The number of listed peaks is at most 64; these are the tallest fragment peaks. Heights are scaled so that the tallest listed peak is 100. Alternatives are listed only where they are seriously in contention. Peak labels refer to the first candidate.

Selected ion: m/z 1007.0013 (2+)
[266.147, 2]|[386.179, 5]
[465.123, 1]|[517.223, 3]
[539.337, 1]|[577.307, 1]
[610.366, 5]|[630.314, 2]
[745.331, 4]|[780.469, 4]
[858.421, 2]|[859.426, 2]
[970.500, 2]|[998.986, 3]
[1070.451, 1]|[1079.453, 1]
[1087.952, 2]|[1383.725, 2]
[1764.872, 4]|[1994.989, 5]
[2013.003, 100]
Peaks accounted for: 539.34 (y5); 610.37 (y6); 780.47 (y8); 1383.73 (y14); 1764.87 (y17); 386.18 (b3); 517.22 (b4); 630.31 (b5); 745.33 (b6); 858.42 (b7); 2013.00 (precursor); 859.43 (b7+i)
Top hit: FTHMLDLGC[Carbamidomethyl]GTGLAGPPLR
Confidence: secure, 99%
Monoisotopic mass: 2011.9972 Da | Intensity explained: 88% | Cleavages seen: 9 of 18 | Residues the ladder does not order: F1-T2, G8-T11, G12-L13, G15-R19

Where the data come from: The sample was obtained from Caulobacter vibrioides NA1000. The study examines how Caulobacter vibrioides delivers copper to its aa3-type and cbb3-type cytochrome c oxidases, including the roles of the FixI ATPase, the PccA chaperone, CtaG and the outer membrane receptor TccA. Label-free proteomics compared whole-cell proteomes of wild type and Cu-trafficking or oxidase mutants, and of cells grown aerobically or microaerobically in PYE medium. The digest was prepared with trypsin. The experiment used timsTOF Pro as its mass spectrometer.